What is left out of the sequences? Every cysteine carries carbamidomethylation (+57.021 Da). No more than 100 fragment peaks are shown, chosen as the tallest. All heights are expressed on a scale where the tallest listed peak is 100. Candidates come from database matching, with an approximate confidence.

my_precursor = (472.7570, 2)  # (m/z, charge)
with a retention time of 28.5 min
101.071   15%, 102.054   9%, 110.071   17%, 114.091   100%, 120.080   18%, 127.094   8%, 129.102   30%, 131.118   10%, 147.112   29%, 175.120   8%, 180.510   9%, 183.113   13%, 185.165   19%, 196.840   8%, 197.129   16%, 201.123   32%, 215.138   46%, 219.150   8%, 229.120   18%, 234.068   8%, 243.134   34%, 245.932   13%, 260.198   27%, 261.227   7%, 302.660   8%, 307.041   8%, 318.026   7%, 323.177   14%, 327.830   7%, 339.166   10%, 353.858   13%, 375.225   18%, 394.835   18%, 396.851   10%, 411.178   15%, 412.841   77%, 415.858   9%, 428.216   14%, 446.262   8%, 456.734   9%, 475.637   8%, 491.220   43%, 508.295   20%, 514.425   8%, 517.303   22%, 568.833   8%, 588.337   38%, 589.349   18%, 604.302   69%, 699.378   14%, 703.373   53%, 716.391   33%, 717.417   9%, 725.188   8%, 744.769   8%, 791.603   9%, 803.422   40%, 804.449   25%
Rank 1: (ac)-VSQAAADLK, 0.99
Modified residues: acetylation on the N-terminus; Calculated mass: 943.4975 Da; Error: +2.1 ppm; Intensity explained: 38%
Fragment ions: 147.11 is y1 | 260.20 is y2 | 375.23 is y3 | 446.26 is y4 | 517.30 is y5 | 588.34 is y6 | 716.39 is y7 | 803.42 is y8 | 229.12 is b2 | 428.22 is b4 | 129.10 is y1-18 | 699.38 is y7-17 | 339.17 is b3-18 | 114.09 is a1 | 201.12 is a2 | 101.07 is immonium Q

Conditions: Organism(s): Homo sapiens. Enzyme: trypsin. MS2 fragmentation method: HCD.